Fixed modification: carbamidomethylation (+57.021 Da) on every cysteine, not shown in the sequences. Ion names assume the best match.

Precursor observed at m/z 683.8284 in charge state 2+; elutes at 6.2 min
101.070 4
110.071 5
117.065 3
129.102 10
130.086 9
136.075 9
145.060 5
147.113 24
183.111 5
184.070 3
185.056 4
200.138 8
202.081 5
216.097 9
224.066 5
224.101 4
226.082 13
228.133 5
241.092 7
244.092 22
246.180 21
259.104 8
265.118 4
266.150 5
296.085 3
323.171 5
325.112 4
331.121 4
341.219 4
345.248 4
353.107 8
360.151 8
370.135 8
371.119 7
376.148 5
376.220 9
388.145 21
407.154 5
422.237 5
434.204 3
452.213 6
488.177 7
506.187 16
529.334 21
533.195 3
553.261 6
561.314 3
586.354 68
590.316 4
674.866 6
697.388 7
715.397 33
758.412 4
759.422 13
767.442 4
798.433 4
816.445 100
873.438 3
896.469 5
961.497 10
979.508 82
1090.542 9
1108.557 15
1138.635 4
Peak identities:
- y1, 147.113
- y2, 246.180
- y3, 345.248
- y5, 529.334
- y6, 586.354
- y7, 715.397
- y8, 816.445
- y9, 979.508
- y10, 1108.557
- b2, 145.060
- b3, 259.104
- b4, 388.145
- y1-H2O, 129.102
- y1-NH3, 130.086
- y7-H2O, 697.388
- y8-H2O, 798.433
- y9-H2O, 961.497
- y10-H2O, 1090.542
- b3-H2O, 241.092
- b4-H2O, 370.135
- b4-NH3, 371.119
- b5-H2O, 533.195
- a2, 117.065
- a4, 360.151
- internal SN-H2O, 184.070
- internal SN, 202.081
- internal NE-CO, 216.097
- internal NE-H2O, 226.082
- internal NE, 244.092
- internal YT, 265.118
- internal NEY, 407.154
- immonium Y, 136.075
First choice: GSNEYTEGPSVVK
Conf.: 0.99
PTMs: none; Error: +0.7 ppm; Share of listed intensity explained: 76%; Precursor neutral mass: 1365.642 Da

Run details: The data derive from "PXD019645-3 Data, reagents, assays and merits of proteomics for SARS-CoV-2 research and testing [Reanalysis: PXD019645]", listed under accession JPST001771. The digest was prepared with trypsin. MS instrument: Orbitrap Fusion Lumos.